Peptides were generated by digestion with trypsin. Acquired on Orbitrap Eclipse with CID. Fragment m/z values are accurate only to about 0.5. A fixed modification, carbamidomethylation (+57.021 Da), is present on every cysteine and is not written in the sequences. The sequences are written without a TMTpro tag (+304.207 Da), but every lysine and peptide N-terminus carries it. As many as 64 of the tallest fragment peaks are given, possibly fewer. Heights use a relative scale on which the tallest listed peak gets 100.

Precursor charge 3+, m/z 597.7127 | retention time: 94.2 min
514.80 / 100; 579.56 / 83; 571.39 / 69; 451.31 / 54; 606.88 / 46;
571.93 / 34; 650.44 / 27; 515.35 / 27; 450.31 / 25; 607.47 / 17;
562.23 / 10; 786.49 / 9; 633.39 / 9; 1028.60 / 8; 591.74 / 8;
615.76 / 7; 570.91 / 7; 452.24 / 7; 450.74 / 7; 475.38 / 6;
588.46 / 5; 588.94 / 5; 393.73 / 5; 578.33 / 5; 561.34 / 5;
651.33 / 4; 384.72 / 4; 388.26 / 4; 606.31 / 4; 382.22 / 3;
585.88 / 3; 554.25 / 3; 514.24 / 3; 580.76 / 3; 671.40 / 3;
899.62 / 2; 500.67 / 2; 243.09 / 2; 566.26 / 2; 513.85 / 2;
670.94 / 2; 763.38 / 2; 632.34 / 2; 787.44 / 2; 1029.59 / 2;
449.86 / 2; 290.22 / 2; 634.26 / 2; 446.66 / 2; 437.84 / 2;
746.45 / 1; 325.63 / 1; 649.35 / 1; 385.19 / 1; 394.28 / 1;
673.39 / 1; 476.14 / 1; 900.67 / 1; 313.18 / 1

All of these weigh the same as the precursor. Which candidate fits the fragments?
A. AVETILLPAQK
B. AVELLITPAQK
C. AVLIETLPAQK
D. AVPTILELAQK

D (AVPTILELAQK).

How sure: firm, 99%
Peak identities:
y1: 451.31
y2: 579.56
y3: 650.44
y4: 763.38
y4++: 382.22
b2: 475.38
b4: 673.39
b5: 786.49
b5++: 393.73
b6: 899.62
b6++: 450.31
b7: 1028.60
b7++: 514.80
b8++: 571.39
b9++: 606.88
b10++: 670.94
y2-H2O: 561.34
y3-NH3: 633.39
b5-H2O++: 384.72
b8-H2O++ or y2-NH3: 562.23
y1 iso1: 452.24
y3-NH3 iso1: 634.26
y3 iso1: 651.33
b5 iso1: 787.44
b6 iso1: 900.67
b7 iso1: 1029.59